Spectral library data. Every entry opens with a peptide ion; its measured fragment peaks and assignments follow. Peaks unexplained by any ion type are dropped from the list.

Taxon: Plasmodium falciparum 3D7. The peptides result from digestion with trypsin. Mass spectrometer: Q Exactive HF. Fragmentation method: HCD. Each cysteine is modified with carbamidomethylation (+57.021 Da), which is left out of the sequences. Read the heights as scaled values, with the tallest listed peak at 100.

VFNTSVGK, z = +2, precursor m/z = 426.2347
72.081=100 V immonium,74.061=6 T immonium,84.081=24 K-NH3 immonium,87.056=5 N immonium,
120.081=71 F immonium,129.102=24 y1-H2O,130.087=7 y1-NH3,147.113=11 y1,
186.124=5 y2-H2O,187.108=3 y2-NH3,204.134=16 y2,216.098=11 NT internal,
219.149=35 a2,247.144=4 b2,262.120=5 FN internal,303.203=10 y3,
390.234=10 y4,491.285=5 y5,588.297=4 y6-NH3,605.327=15 y6,
752.399=6 y7
Reliability: 0.99

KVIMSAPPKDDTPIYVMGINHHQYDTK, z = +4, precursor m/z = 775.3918
213.160=26 VI internal,217.136=20 IM-CO internal,226.154=24 PK internal,228.171=17 b2,
230.149=19 y2-H2O,245.131=14 IM internal,248.161=100 y2,323.207=37 PPK internal,
323.245=17 b3-H2O,341.254=15 b3,363.184=15 y3,374.207=20 PIY internal,
526.255=19 y4,553.259=18 PPKDD internal,557.258=13 PKDDT internal,630.365=50 b6,
636.295=26 y5-H2O,637.281=16 y5-NH3,654.311=64 y5,721.836=20 y12++,
791.368=46 y6,803.382=18 y13++,823.727=22 y21+++,908.432=32 y15++,
928.426=22 y7,1042.457=18 y8,1186.575=19 y20++,1195.566=17 y10-NH3,
1212.572=44 y10,1343.610=41 y11,1442.660=14 y12
Reliability: 0.99

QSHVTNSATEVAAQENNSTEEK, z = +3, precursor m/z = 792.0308
213.087=21 TE-H2O internal,216.098=32 b2,231.097=46 TE internal,258.145=29 y2-H2O,
353.157=22 b3,387.188=21 y3-H2O,452.224=36 b4,454.714=92 b9-H2O++,
463.718=25 b9++,506.244=35 y4,519.235=87 b10-H2O++,528.237=32 b10++,
593.279=59 y5,707.312=30 y6,736.332=26 b7-H2O,754.344=26 b7,
804.330=28 y7-NH3,807.374=29 b8-H2O,808.366=28 b8-NH3,821.370=83 y7,
825.385=54 b8,908.434=57 b9-H2O,909.422=45 b9-NH3,926.417=28 b9,
950.405=100 y8,1037.472=55 b10-H2O,1038.457=43 b10-NH3,1055.477=95 b10,
1061.448=65 y9-NH3,1078.476=61 y9,1149.511=100 y10,1203.512=24 y11-NH3,
1220.541=80 y11
Reliability: 0.98